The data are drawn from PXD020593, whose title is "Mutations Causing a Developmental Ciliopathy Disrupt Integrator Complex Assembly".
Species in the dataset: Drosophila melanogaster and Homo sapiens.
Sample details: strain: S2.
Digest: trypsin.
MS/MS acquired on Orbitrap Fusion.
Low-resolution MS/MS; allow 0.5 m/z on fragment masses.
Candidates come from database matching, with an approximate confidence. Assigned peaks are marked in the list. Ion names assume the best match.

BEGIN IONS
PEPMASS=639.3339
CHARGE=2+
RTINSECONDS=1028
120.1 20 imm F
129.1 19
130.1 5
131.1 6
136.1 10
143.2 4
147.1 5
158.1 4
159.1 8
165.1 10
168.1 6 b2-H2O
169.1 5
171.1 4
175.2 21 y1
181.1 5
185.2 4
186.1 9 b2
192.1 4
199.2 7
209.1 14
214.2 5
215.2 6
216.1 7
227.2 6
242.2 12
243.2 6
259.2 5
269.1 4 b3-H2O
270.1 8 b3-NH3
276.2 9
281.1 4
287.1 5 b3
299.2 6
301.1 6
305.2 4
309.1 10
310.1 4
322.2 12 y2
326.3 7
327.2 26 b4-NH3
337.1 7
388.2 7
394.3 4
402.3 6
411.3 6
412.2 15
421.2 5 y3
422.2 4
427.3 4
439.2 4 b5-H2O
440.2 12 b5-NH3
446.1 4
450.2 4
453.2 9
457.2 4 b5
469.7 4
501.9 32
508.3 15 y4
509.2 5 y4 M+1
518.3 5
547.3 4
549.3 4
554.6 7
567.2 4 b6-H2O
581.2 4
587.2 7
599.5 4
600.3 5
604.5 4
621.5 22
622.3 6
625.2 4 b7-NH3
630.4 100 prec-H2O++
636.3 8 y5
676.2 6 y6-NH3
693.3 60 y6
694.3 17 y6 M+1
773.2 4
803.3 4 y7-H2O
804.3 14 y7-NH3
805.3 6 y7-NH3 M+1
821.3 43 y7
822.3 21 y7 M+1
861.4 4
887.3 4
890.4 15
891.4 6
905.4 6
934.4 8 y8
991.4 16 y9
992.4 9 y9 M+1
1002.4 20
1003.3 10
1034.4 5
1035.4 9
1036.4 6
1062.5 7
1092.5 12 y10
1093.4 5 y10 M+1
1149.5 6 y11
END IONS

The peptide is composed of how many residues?
Residues: 12.

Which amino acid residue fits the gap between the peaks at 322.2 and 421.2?
Observed 99.0, residue mass 99.1, matched to valine (V).

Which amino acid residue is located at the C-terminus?
R, that is, arginine.

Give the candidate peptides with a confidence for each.
QGTGLQGQSVFR
Match confidence: confident

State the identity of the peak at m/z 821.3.
The peak at m/z 821.3 belongs to y7, i.e. the last 7 residues (QGQSVFR), charge 1+.

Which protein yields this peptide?
Another transcription unit protein (Atu, Q94546, Drosophila melanogaster), residues 497 to 508.